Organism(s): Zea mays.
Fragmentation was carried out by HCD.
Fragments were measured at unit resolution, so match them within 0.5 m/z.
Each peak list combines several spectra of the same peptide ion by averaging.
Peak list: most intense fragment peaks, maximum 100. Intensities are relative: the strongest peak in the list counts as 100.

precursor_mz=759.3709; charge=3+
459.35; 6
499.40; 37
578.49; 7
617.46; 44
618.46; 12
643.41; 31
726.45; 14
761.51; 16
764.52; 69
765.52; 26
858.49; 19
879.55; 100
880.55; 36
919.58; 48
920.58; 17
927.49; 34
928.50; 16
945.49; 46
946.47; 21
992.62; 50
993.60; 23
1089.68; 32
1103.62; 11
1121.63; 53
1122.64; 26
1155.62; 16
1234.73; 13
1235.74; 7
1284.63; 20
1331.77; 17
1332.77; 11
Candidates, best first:
- YHAN(deam)GVTNSPIEIDFTPPFR	highly likely
- YHANGVTN(deam)SPIEIDFTPPFR	less likely
PTMs: deamidation on N4
Theoretical neutral mass: 2275.0909 Da
Backbone bonds with an ion: 9 of 19
Residues whose order the peaks leave open: Y1-V6, T7-N8, T16-R20
Interpreted peaks for the first candidate: y5+ = 617.46, y6+ = 764.52, y7+ = 879.55, y8+ = 992.62, y9+ = 1121.63, y10+ = 1234.73, y11+ = 1331.77, b6+ = 643.41, b8+ = 858.49, b9+ = 945.49, b11+ = 1155.62, b11++ = 578.49, b12+ = 1284.63, y4-NH3+ = 499.40, y9-H2O+ = 1103.62, b7-H2O+ = 726.45, b9-H2O+ = 927.49, a4+ = 459.35, y5+ M+1 = 618.46, y6+ M+1 = 765.52, y7+ M+1 = 880.55, b9+ M+1 = 946.47, y8+ M+1 = 993.60, y9+ M+1 = 1122.64, y10+ M+1 = 1235.74, y11+ M+1 = 1332.77